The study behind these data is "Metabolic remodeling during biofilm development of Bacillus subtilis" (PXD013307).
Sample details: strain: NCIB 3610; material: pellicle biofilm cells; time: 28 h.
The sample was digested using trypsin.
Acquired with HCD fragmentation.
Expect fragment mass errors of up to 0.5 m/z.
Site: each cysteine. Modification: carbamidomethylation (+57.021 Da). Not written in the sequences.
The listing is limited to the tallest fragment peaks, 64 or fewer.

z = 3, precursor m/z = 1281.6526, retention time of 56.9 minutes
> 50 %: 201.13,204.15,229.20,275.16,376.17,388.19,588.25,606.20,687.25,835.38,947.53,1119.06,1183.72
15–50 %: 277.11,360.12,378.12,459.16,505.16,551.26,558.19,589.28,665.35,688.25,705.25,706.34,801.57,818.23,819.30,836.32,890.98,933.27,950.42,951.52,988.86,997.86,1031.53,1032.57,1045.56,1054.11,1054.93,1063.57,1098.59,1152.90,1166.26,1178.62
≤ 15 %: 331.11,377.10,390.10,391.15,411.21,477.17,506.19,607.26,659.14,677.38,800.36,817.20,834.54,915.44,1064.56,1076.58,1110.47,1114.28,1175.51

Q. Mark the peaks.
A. 687.25: b6-H2O; 588.25: b5-H2O; 275.16: y3; 835.38: y8; 229.20: b2; 376.17: b3; 204.15: y2; 1119.06: b19++; 201.13: a2; 388.19: y4; 606.20: b5; 665.35: y6; 997.86: b17++; 505.16: b4; 688.25: b6-H2O 13C; 705.25: b6; 950.42: y9; 551.26: y5; 836.32: y8 13C; 1063.57: y10; 1031.53: b9; 1054.11: b18++; 589.28: b5-H2O 13C; 706.34: b6 13C; 1178.62: y11; 951.52: y9 13C; 800.36: b7-H2O; 1064.56: y10 13C; 477.17: a4; 915.44: b8-NH3; 607.26: b5 13C; 506.19: b4 13C; 377.10: b3 13C

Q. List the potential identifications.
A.
1. DLFETVLNVEKPKHELTIEEADNDLDGLNYLAGK | 99%

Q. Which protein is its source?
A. Glucose-6-phosphate isomerase (pgi, P80860), residues 323 to 356.

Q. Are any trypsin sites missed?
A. The sequence shows 1: after K13.

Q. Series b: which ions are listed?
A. b2, b3, b4, b5, b6, b9, b17, b18 and b19.

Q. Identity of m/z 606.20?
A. Identity of m/z 606.20: b5 - the first 5 residues (DLFET), charge 1+.